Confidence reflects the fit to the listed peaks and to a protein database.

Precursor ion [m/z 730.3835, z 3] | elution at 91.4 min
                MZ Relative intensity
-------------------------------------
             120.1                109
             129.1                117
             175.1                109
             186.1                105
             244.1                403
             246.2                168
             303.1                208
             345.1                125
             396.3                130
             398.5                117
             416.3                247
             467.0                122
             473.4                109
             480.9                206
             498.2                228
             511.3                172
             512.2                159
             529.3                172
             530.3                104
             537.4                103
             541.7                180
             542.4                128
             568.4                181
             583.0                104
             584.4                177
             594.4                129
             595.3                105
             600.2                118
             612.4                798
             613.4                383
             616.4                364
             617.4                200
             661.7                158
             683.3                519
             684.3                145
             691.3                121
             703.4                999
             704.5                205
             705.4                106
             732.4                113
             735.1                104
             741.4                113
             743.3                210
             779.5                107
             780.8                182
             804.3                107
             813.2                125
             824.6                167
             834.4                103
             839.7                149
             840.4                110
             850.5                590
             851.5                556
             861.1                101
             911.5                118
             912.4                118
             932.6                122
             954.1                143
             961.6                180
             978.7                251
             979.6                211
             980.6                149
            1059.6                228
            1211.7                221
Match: RLQITPDSNGEQFSSLIQR [99%]
PTMs: none
Formula: C93H153N29O32
Monoisotopic mass: 2188.1236 Da
Precursor mass error: +2.3 ppm
Backbone bonds with an ion: 13 of 18
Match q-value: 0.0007
Organism: Homo sapiens
Stretches of unproven order: R1-I4, P6-D7, G10-E11
Peaks accounted for: 175.1 (y1 +R) | 303.1 (y2 +Q) | 416.3 (y3 +I) | 529.3 (y4 +L) | 616.4 (y5 +S) | 703.4 (y6 +S) | 850.5 (y7 +F) | 978.7 (y8 +Q) | 583.0 (y10 2+ +GE) | 683.3 (y12 2+ +SN) | 511.3 (b4) | 612.4 (b5 +T) | 824.6 (b7 +PD) | 911.5 (b8 +S) | 1211.7 (b11 +NGE) | 961.6 (y8-NH3) | 735.1 (b13-H2O 2+) | 129.1 (a1) | 120.1 (immonium F) | 613.4 (b5 13C) | 704.5 (y6 13C)

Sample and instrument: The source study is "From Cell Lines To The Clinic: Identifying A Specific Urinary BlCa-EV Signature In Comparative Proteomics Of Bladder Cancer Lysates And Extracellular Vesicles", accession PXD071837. Organism(s): Homo sapiens. The protease used was trypsin. Instrument: Orbitrap Eclipse (fragmentation by HCD). Low-resolution MS/MS; allow 0.5 m/z on fragment masses.